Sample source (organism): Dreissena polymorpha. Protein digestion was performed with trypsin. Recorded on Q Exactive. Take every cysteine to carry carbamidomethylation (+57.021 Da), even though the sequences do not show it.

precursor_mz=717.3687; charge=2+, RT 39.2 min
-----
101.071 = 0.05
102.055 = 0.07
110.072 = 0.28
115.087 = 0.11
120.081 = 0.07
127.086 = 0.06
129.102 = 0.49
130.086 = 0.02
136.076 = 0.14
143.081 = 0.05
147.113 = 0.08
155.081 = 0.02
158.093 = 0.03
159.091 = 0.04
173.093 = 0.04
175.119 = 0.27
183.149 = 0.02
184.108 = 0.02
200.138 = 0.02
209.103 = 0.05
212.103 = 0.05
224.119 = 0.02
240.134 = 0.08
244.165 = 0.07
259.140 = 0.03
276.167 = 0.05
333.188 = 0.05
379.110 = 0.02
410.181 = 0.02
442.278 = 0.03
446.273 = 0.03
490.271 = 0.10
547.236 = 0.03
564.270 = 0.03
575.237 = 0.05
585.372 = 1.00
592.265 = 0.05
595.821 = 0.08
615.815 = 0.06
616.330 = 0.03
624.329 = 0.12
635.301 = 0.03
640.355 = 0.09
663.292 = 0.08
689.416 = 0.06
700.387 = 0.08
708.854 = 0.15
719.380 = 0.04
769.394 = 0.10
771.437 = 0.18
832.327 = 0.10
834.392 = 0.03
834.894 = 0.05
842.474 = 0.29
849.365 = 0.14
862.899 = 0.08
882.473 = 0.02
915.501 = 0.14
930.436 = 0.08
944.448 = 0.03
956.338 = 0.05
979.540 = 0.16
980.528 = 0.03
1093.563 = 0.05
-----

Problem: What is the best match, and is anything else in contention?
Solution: WGPNHAADPIVTR [very high]

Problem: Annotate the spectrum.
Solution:
110.072 Imm-H
115.087 int. AA-CO
127.086 int. GP-CO
143.081 int. AA
155.081 int. GP
158.093 y1-NH3+
159.091 Imm-W
175.119 y1+
184.108 int. PN-CO
209.103 int. HA
212.103 int. PN
259.140 y2-NH3+
276.167 y2+
490.271 y9++
564.270 a5+
575.237 b5-NH3+
585.372 y5+
592.265 b5+
595.821 y11++
615.815 y12-NH3++
624.329 y12++
635.301 a6+
663.292 b6+
708.854 prec-NH3++
771.437 y7+
832.327 b8-NH3+
842.474 y8+
849.365 b8+
979.540 y9+
1093.563 y10+

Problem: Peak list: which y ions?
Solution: y1, y2, y5, y7, y8, y9, y10, y11 and y12.

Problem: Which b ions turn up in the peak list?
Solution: b5, b6 and b8.

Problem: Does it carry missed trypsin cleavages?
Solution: No site was missed.

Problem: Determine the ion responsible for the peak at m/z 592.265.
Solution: m/z 592.265 is assigned as b5+, that is, the first 5 residues (WGPNH), charge 1+.